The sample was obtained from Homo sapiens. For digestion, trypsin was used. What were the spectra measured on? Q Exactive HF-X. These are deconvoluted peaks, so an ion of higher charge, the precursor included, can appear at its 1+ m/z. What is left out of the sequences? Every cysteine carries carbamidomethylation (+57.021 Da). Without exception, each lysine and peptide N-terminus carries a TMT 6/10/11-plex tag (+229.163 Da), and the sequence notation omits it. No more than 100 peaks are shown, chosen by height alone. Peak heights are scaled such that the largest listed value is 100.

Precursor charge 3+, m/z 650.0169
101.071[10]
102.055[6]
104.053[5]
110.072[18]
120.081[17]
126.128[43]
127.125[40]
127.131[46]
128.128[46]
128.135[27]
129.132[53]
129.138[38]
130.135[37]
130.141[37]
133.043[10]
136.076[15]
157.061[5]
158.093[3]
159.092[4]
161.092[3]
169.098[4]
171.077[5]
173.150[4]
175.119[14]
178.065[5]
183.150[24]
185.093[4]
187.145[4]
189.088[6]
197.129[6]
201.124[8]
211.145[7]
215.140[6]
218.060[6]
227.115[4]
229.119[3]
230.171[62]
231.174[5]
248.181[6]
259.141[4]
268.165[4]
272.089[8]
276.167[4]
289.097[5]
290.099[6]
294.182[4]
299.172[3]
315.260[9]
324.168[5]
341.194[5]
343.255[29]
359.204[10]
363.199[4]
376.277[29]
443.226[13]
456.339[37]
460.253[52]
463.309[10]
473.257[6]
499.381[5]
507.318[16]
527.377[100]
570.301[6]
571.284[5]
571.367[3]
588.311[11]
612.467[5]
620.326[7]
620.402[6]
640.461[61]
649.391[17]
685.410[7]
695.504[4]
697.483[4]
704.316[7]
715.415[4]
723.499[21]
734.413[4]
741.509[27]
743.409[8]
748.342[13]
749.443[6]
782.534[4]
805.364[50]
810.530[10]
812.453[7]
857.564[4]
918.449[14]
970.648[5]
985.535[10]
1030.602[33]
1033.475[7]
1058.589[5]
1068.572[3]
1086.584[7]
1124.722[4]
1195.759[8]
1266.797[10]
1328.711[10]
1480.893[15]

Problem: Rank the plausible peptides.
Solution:
1. LLALTSSDLGCQPSRT 99%

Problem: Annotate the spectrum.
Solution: 101.071 imm. Q, 102.055 y1-H2O+, 126.128 reporter ion, 127.125 reporter ion, 127.131 reporter ion, 128.128 reporter ion, 128.135 reporter ion, 129.132 reporter ion, 129.138 reporter ion, 130.135 reporter ion, 130.141 reporter ion, 133.043 imm. C(cam), 161.092 int TS-CO, 171.077 int TS-H2O, 185.093 int PS, 187.145 int LT-CO, 189.088 int TS, 197.129 int LT-H2O, 201.124 int DL-CO, 215.140 int LT, 218.060 int GC, 229.119 int DL, 230.171 tag ion, 231.174 tag ion isotope, 259.141 y2-NH3+, 272.089 int SSD-H2O, 276.167 y2+, 289.097 int CQ, 290.099 int SSD, 315.260 a1+, 341.194 int PSR, 343.255 b1+, 363.199 y3+, 443.226 y4-NH3+, 456.339 b2+, 460.253 y4+, 499.381 a3+, 527.377 b3+, 570.301 y5-H2O+, 571.284 y5-NH3+, 588.311 y5+, 612.467 a4+, 640.461 b4+, 723.499 b5-H2O+, 741.509 b5+, 748.342 y6+, 805.364 y7+, 810.530 b6-H2O+, 918.449 y8+, 1030.602 b8+, 1033.475 y9+

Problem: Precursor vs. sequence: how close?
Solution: Expected m/z 650.0172; deviation -0.5 ppm.

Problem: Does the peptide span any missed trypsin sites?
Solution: No cut occurred after R15, so the count is 1.

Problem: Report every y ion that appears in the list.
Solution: y2, y3, y4, y5, y6, y7, y8 and y9.

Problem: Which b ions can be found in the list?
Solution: b1, b2, b3, b4, b5 and b8.